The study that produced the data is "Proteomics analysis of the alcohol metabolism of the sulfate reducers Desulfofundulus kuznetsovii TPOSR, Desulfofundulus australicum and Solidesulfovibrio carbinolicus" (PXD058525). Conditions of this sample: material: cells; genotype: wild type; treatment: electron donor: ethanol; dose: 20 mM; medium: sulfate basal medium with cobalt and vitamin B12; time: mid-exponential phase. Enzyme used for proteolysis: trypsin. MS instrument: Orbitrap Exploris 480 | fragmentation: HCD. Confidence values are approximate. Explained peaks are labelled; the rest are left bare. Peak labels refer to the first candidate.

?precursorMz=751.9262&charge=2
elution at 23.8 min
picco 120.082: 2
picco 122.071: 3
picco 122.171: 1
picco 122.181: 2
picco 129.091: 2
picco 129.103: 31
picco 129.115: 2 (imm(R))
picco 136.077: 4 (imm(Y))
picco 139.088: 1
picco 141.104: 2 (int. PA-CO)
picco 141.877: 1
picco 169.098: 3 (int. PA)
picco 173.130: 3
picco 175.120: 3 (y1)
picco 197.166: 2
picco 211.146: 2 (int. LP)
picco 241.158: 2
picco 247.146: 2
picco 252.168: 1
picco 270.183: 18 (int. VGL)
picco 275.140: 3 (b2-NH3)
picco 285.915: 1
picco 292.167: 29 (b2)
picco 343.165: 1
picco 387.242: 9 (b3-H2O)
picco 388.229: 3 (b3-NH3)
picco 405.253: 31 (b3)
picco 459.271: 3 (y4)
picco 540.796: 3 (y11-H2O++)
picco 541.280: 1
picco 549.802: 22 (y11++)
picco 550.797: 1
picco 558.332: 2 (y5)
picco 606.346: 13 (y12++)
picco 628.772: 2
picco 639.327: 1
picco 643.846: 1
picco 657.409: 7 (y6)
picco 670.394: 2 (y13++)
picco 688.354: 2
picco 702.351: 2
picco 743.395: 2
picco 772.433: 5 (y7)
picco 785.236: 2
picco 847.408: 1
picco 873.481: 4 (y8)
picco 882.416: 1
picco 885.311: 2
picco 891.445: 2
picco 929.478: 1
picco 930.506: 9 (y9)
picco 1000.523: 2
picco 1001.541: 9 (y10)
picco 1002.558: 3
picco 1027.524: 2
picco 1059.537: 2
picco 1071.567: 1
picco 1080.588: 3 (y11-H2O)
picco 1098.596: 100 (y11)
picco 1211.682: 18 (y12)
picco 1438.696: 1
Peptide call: YKLPAGTDVVGLNR
Estimated probability: 99%
Competing matches: none in contention
Mods: none
Error: +8.4 ppm
Bond coverage: 11 of 13
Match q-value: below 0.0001
Stretches of unproven order: G11-N13